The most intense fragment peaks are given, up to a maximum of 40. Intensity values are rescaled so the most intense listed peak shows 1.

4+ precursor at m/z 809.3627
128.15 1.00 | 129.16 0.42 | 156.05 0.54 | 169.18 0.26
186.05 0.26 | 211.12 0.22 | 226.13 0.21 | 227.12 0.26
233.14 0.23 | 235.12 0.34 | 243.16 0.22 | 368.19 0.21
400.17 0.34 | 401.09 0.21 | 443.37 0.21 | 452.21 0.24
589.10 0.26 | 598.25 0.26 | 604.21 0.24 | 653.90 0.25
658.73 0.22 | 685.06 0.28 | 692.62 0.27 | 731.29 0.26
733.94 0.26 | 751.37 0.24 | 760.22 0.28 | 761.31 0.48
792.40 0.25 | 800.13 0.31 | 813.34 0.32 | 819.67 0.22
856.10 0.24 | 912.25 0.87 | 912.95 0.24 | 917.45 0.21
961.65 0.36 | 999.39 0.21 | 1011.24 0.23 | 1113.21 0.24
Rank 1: no confident match
Precursor neutral mass: 3233.422 Da

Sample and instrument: Species sampled: Mus musculus. MS/MS acquired on Orbitrap Fusion Lumos. Low-resolution MS/MS; allow 0.5 m/z on fragment masses.